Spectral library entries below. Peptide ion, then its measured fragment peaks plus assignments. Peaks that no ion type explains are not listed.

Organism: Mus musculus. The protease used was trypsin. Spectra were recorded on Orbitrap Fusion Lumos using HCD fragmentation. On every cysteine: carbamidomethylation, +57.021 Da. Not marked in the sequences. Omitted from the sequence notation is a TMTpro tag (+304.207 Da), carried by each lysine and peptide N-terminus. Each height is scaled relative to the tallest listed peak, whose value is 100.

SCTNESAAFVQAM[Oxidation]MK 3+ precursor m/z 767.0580
1125.518 = 100 b8
120.081 = 90 imm. F
736.435 = 71 y4-CH4SO
451.321 = 66 y1
653.326 = 56 b3
1054.478 = 54 b7
582.362 = 53 y2
864.494 = 49 y5-CH4SO
552.279 = 44 b2
896.413 = 42 b5
963.565 = 39 y6-CH4SO
305.215 = 38 intact tag
983.439 = 36 b6
1272.587 = 30 b9
392.247 = 29 b1
965.438 = 28 b6-H2O
665.398 = 26 y3-CH4SO
1110.632 = 17 y7-CH4SO
101.071 = 15 imm. Q
1036.473 = 13 b7-H2O
1371.663 = 11 b10
Est. probability: 90%

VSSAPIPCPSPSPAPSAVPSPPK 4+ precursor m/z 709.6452
323.216 = 100 y3^2
649.385 = 70 b4
859.521 = 66 b6
645.426 = 65 y3
548.373 = 47 y2
829.511 = 39 y5
451.320 = 24 y1
274.690 = 20 y2^2
258.091 = 19 int PC
167.082 = 16 int PS-H2O
185.092 = 15 int PS
578.347 = 15 b3
238.119 = 15 int SAP-H2O
404.283 = 14 b1
746.438 = 13 b5
732.458 = 10 y4
256.129 = 10 int SAP
353.182 = 10 int PSPA
230.096 = 10 int PC-CO
631.374 = 9 b4-H2O
157.097 = 9 int PS-CO
621.389 = 8 a4
442.176 = 8 int PCPS
355.198 = 7 int PSAV
626.261 = 7 int PCPSPS
491.315 = 7 b2
415.258 = 7 y5^2
523.287 = 6 int PAPSAV
560.336 = 6 b3-H2O
537.268 = 6 int PSPSPA
1117.605 = 5 b8+i
1116.605 = 5 b8
305.214 = 5 intact tag
369.177 = 4 int PSPS
424.219 = 4 int PAPSA
376.287 = 4 a1
811.506 = 3 y5-H2O
366.733 = 3 y4^2
Est. probability: 99%

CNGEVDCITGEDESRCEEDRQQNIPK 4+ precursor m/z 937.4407
548.373 = 100 y2
923.767 = 71 y20^3+i
594.364 = 53 y7^2
933.436 = 51 prec-NH3^4+i
979.447 = 40 b6
765.357 = 35 b4
923.431 = 34 y20^3
698.352 = 28 y14^3
651.878 = 25 y8^2
655.337 = 24 y13^3
465.244 = 23 b1
864.424 = 22 b5
579.286 = 17 b2
933.190 = 16 prec-NH3^4
451.321 = 16 y1
1047.025 = 16 y14^2
636.314 = 13 b3
1280.519 = 13 b19^2
1094.834 = 13 y25^3
1139.473 = 12 b7
305.216 = 12 intact tag
932.932 = 11 prec-H2O^4
982.498 = 10 y13^2
1654.691 = 10 b12
Est. probability: 99%

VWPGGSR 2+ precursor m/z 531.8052
404.283 = 100 b1
590.363 = 89 b2
456.220 = 84 y5-NH3
473.247 = 69 y5
305.215 = 63 intact tag
659.326 = 63 y6
175.119 = 53 y1
642.300 = 40 y6-NH3
376.288 = 35 a1
158.093 = 21 y1-NH3
522.800 = 18 prec-H2O^2
562.368 = 18 a2
299.135 = 12 int PGGS
212.103 = 12 int PGG
159.092 = 12 imm. W
302.146 = 12 y3-NH3
801.463 = 12 b5
245.125 = 11 y2-NH3
641.317 = 10 y6-H2O
744.437 = 9 b4
112.087 = 9 imm. R-NH3
Est. probability: 99%

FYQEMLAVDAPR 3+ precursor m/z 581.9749
872.451 = 100 b4
628.343 = 68 y6
343.209 = 57 y3
452.284 = 57 b1
615.347 = 45 b2
741.427 = 37 y7
557.305 = 33 y5
743.406 = 30 b3
458.237 = 29 y4
136.076 = 26 imm. Y
1003.490 = 25 b5
255.146 = 23 y2-NH3
104.053 = 18 imm. M
175.119 = 12 y1
272.172 = 10 y2
305.216 = 10 intact tag
1001.510 = 9 y9
120.081 = 9 imm. F
844.455 = 8 a4
102.055 = 8 imm. E
101.071 = 7 imm. Q
258.109 = 6 int QE
143.118 = 5 int AV-CO
326.183 = 5 y3-NH3
587.352 = 5 a2
424.289 = 4 a1
975.494 = 4 a5
171.113 = 4 int AV
286.140 = 4 int AVD
855.417 = 4 b4-NH3
Est. probability: 99%